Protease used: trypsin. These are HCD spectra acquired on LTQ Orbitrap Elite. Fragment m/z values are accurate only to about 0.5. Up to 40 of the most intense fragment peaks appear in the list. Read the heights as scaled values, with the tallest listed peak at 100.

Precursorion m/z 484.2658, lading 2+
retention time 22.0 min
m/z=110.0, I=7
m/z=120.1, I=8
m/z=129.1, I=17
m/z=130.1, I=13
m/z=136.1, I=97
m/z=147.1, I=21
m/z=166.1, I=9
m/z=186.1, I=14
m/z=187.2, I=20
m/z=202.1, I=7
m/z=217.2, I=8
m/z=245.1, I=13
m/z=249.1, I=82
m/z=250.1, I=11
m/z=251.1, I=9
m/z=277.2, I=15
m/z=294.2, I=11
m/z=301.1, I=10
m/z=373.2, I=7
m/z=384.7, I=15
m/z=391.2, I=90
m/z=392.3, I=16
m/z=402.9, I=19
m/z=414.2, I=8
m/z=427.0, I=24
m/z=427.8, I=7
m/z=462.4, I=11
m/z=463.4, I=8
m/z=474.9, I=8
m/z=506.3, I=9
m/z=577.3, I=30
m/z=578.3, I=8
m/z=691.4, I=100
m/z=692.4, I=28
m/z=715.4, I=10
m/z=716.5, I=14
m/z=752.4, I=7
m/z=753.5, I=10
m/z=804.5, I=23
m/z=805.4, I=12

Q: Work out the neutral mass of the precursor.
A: Computed: 966.517 Da. Method: (m/z − 1.00728) × 2.

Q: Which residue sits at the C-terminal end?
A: The residue is lysine (K).

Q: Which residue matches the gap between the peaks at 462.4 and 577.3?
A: Observed 114.9, residue mass 115.0, matched to aspartate (D).

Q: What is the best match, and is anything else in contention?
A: YLGKDPFK (confidence 0.99)

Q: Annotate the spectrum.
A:
691.4: y_6
391.2: y_3
249.1: a_2
577.3: b_5
692.4: y_6 isotope
804.5: y_7
147.1: y_1
402.9: y_7++
129.1: y_1-H2O
392.3: y_3 isotope
277.2: b_2
805.4: y_7 isotope
462.4: b_4
294.2: y_2
506.3: y_4
120.1: immonium F
578.3: b_5 isotope
373.2: y_3-H2O

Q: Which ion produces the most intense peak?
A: The peak at m/z 691.4 is the ion y_6, which here means the last 6 residues (GKDPFK), charge 1+.